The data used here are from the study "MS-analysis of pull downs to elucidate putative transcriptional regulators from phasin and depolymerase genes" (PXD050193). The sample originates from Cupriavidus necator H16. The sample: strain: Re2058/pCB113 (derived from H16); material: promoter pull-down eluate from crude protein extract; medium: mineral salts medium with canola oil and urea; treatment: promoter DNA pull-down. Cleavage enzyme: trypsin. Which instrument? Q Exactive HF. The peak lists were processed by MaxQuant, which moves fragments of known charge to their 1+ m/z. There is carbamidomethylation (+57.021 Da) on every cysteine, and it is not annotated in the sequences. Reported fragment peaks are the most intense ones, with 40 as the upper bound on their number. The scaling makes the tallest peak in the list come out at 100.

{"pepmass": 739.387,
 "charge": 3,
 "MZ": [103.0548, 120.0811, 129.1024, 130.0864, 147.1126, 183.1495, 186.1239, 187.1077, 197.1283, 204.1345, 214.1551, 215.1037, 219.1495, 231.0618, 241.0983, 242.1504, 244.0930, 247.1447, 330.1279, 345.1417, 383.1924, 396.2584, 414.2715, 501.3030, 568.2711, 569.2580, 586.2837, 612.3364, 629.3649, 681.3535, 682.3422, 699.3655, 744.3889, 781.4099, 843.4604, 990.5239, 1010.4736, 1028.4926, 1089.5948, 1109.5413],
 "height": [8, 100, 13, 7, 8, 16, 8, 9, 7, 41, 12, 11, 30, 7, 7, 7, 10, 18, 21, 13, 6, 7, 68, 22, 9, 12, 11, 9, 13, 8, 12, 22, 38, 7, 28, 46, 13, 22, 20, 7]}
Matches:
- QLTGADLVDDVVFVDQSPIGK - 99%
PTMs: none | Molecular formula: C98H158N24O34 | Explained intensity: 95% | Backbone bonds with an ion: 13 of 20 | Protein match: UvrABC system protein A (uvrA2, Q0K0W6) | Neutral mass: 2215.139 Da | Stretches of unproven order: Q1-L2, T3-D6, V8-D10, P18-I19
Marked peaks: y1 = 147.1126 | y2 = 204.1345 | y4 = 414.2715 | y5 = 501.3030 | y6 = 629.3649 | y7 = 744.3889 | y8 = 843.4604 | y9 = 990.5239 | y10 = 1089.5948 | b2 = 242.1504 | b6 = 586.2837 | b7 = 699.3655 | b10 = 1028.4926 | y1-18 = 129.1024 | y1-17 = 130.0864 | y2-18 = 186.1239 | y2-17 = 187.1077 | y4-18 = 396.2584 | y6-17 = 612.3364 | b4-17 = 383.1924 | b6-18 = 568.2711 | b6-17 = 569.2580 | b7-18 = 681.3535 | b7-17 = 682.3422 | b8-17 = 781.4099 | b10-18 = 1010.4736 | b11-18 = 1109.5413 | a2 = 214.1551 | internal VD = 215.1037 | internal VF-28 = 219.1495 | internal DD = 231.0618 | internal DQ = 244.0930 | internal VF = 247.1447 | internal VDD = 330.1279 | internal TGAD = 345.1417 | imm. F = 120.0811